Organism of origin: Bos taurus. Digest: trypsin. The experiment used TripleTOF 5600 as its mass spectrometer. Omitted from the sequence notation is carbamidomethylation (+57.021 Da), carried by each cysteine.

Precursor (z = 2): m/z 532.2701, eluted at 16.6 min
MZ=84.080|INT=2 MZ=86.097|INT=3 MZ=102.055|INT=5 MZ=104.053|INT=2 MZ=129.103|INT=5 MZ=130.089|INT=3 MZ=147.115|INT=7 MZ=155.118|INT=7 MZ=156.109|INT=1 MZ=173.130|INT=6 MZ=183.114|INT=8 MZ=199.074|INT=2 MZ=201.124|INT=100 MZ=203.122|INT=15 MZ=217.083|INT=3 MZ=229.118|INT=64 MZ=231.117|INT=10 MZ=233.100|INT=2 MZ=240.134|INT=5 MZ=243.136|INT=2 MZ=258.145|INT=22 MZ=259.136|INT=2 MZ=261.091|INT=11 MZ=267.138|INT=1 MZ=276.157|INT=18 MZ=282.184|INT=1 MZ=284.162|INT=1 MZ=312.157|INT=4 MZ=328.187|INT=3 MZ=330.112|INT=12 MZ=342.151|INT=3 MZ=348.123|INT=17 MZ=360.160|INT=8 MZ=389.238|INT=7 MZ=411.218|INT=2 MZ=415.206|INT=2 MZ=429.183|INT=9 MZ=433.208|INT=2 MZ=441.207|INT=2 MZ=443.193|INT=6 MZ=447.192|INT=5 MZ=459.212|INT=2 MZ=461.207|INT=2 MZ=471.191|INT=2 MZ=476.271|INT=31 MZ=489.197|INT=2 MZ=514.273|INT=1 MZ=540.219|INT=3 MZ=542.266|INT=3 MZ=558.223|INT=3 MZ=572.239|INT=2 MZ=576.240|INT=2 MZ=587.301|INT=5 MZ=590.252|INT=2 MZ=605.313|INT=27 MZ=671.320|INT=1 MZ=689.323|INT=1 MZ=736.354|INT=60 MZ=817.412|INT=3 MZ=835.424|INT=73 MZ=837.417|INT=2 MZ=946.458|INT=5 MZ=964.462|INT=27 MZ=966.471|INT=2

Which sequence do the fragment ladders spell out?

The precursor m/z of 532.2701 at charge 2+ translates to a neutral mass of 1062.526 Da.

y ions in order from the C-terminus, measured from water plus a proton (19.018):
y1 147.115: +128.097 = K
y2 276.157: +129.042 = E
y3 389.238: +113.081 = L/I
y4 476.271: +87.033 = S
y5 605.313: +129.042 = E
y6 736.354: +131.041 = M
y7 835.424: +99.070 = V
y8 964.462: +129.038 = E
Taking the last y ion from MH+ leaves 99.07 = V

b-ion series, N-terminus onward, starting at 1.007 (a proton):
b2 229.118: +228.111 = perhaps D + L/I, or E + V, or M + P (order unknown)
b3 328.187: +99.069 = V

This spectrum was matched to VEVMESIEK, which has a computed mass of 1062.527 Da. The mass differences alone cannot distinguish L from I.

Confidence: 99%
Ions assigned: immonium K-NH3 (84.080), immonium L/I (86.097), immonium E (102.055), immonium M (104.053), y1-H2O (129.103), y1 (147.115), a2 (201.124), int. VM-CO (203.122), int. ES (217.083), b2 (229.118), int. VM (231.117), int. IE (243.136), y2-H2O (258.145), int. ME (261.091), y2 (276.157), b3 (328.187), int. MES-H2O (330.112), int. EVM-H2O (342.151), int. MES (348.123), int. EVM (360.160), y3 (389.238), int. VMES (447.192), int. ESIE (459.212), int. MESI (461.207), y4 (476.271), y5-H2O (587.301), y5 (605.313), y6 (736.354), y7-H2O (817.412), y7 (835.424), y8-H2O (946.458), y8 (964.462)